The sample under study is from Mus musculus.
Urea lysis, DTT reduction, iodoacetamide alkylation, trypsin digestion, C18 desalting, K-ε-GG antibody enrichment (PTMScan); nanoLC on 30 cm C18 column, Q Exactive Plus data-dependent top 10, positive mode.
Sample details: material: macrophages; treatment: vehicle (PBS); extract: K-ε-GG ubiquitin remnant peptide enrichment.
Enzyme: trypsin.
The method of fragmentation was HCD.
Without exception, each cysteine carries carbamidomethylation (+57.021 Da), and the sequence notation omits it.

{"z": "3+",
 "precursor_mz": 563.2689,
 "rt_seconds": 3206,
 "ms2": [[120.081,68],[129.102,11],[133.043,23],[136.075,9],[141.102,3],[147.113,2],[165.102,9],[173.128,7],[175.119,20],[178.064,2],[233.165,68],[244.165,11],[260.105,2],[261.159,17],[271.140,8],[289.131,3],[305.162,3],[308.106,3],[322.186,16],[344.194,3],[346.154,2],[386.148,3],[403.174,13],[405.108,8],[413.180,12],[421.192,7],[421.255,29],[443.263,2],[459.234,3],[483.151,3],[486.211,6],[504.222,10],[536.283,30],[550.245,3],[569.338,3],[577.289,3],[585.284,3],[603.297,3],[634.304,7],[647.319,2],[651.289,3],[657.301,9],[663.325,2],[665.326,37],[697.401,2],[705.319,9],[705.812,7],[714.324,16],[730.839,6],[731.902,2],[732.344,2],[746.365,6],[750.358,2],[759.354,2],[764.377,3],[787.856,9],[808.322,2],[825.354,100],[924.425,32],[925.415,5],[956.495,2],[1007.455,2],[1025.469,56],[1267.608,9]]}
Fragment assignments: 175.119 (y1 +R), 322.186 (y2 +F), 421.255 (y3 +V), 536.283 (y4 +D), 665.326 (y5 +E), 825.354 (y6 +C), 413.180 (y6^2), 924.425 (y7 +V), 1025.469 (y8 +T), 1267.608 (y9 +K(+114.04)), 634.304 (y9^2), 714.324 (y10^2 +C), 787.856 (y11^2 +F), 261.159 (b2 +IF), 421.192 (b3 +C), 663.325 (b4 +K(+114.04)), 764.377 (b5 +T), 305.162 (y2-NH3), 647.319 (y5-H2O), 808.322 (y6-NH3), 1007.455 (y8-H2O), 705.319 (y10-H2O^2), 705.812 (y10-NH3^2), 746.365 (b5-H2O), 233.165 (a2), 260.105 (internal VC), 308.106 (internal FC), 344.194 (internal K(+114.04)T), 403.174 (internal CK(+114.04)), 405.108 (internal CED), 443.263 (internal K(+114.04)TV), 486.211 (internal CK(+114.04)T-H2O), 504.222 (internal CK(+114.04)T), 550.245 (internal FCK(+114.04)), 651.289 (internal FCK(+114.04)T), 120.081 (immonium F), 133.043 (immonium C(cam))
Likeliest peptide: IFCK(+114.04)TVCEDVFR
How sure: 99%
Also possible: none found
Molecular formula: C73H114N20O22S2
Matched intensity: 84%
Cleavages seen: 11 of 11
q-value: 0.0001
Protein's organism: Mus musculus